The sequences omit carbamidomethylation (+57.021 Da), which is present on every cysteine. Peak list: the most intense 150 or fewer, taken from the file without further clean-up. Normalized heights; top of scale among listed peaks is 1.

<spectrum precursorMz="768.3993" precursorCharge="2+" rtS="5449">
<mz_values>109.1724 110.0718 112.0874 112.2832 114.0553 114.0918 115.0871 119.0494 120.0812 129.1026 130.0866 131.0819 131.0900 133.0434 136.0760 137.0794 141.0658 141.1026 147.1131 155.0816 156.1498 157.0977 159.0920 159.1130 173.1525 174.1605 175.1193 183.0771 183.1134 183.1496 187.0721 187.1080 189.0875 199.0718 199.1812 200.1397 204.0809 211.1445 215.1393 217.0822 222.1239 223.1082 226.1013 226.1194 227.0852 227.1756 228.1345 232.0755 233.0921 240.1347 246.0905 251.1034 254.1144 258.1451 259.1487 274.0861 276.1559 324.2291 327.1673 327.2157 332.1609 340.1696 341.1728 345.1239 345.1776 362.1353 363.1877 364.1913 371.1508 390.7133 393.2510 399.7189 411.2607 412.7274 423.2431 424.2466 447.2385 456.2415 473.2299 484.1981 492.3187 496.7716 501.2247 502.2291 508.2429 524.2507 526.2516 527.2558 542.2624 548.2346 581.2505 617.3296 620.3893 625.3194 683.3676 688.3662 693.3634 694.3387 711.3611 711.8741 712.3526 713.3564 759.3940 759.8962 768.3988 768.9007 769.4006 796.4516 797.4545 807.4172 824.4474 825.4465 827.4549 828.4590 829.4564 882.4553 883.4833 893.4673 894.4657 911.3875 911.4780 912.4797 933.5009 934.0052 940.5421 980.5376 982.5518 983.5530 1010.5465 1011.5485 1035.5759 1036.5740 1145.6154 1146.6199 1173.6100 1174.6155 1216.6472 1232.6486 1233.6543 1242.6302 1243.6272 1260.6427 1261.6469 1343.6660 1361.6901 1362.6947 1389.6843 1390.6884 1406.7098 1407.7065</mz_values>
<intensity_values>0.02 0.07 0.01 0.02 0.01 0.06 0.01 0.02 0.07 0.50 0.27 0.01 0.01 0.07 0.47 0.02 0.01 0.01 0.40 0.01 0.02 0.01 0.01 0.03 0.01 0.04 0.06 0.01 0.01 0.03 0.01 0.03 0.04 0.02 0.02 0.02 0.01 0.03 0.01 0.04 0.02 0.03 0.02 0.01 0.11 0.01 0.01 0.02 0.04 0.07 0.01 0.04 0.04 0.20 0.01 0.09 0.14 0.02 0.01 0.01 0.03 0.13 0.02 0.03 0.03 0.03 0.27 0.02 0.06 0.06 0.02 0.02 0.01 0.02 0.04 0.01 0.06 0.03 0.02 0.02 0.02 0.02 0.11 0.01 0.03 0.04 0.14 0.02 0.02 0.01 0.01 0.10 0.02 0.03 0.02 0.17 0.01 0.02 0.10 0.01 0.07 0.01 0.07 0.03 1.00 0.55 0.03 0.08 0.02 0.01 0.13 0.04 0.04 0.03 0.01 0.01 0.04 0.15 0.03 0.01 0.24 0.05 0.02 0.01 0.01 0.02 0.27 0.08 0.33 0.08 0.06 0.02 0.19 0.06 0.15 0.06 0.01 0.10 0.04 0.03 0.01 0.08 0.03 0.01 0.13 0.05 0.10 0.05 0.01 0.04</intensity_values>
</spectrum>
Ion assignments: y1+ +K (147.1131), y2+ +E (276.1559), y3+ +S (363.1877), y4+ +Y (526.2516), y5+ +V (625.3194), y6+ +S (712.3526), y9+ +PLI (1035.5759), y12++ +CAR (711.8741), b1+ +(ac)-A (114.0553), b2+ +C (274.0861), b3+ +A (345.1239), b4+ +R (501.2247), b6+ +PL (711.3611), b7+ +I (824.4474), b7++ (412.7274), b8+ +S (911.4780), b8++ (456.2415), b9+ +V (1010.5465), b10+ +Y (1173.6100), b11+ +S (1260.6427), b12+ +E (1389.6843), y1-H2O+ (129.1026), y1-NH3+ (130.0866), y2-H2O+ (258.1451), y3-H2O+ (345.1776), y4-H2O+ (508.2429), b4-NH3+ (484.1981), b5-NH3+ (581.2505), b6-NH3+ (694.3387), b7-NH3+ (807.4172), b8-H2O+ (893.4673), b8-H2O++ (447.2385), b9-H2O++ (496.7716), b11-H2O+ (1242.6302), a2+ (246.0905), a4+ (473.2299), a6+ (683.3676), a7+ (796.4516), a8+ (883.4833), a9+ (982.5518), a10+ (1145.6154), a11+ (1232.6486), a12+ (1361.6901), prec-H2O++ (759.3940), prec++ (768.3988), int(SV-CO) (159.1130), int(PL-CO) (183.1496), int(SV) (187.1080), int(SE-CO) (189.0875), int(SE-H2O) (199.0718), int(LI-CO) (199.1812), int(CA-CO) (204.0809), int(PL) (211.1445), int(SE) (217.0822), int(YS-CO) (223.1082), int(LI) (227.1756), int(CA) (232.0755), int(YS-H2O) (233.0921), int(YS) (251.1034), int(PLI) (324.2291), int(PLIS) (411.2607), imm(R-NH3) (112.0874), imm(C(cam)) (133.0434), imm(Y) (136.0760), y1-NH3+ iso1 (131.0900), imm(Y) iso1 (137.0794), y2-H2O+ iso1 (259.1487), y3+ iso1 (364.1913), b4+ iso1 (502.2291), y4+ iso1 (527.2558), y6+ iso1 (713.3564), prec-H2O++ iso1 (759.8962), prec++ iso1 (768.9007), prec++ iso2 (769.4006), a7+ iso1 (797.4545), b7+ iso1 (825.4465), b8-H2O+ iso1 (894.4657), b8+ iso1 (912.4797), a9+ iso1 (983.5530), b9+ iso1 (1011.5485), y9+ iso1 (1036.5740), a10+ iso1 (1146.6199), b10+ iso1 (1174.6155), a11+ iso1 (1233.6543), b11-H2O+ iso1 (1243.6272), b11+ iso1 (1261.6469), a12+ iso1 (1362.6947), b12+ iso1 (1390.6884)
First choice: (ac)-ACARPLISVYSEK
Match confidence: 99%
Formula: C67H110N18O21S | Explained intensity: 81% | Backbone bonds with an ion: 11 of 12 | From protein: Large ribosomal subunit protein uL4 (RPL4, P36578) | Organism: Homo sapiens | Order not fixed by the main ion series: P5-L6

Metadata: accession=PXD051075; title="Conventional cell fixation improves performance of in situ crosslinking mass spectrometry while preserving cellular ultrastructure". The study's record names Escherichia coli and Homo sapiens. The sample: strain: A549; material: cells; treatment: 4% formaldehyde fixation + 0.1% Triton X-100 permeabilization; dose: 1 mM labeling reagent; time: 30 min labeling; medium: Ham's F-12K with 10% FBS. Cleavage enzyme: trypsin. The instrument in this experiment was Orbitrap Eclipse; ions were fragmented by HCD.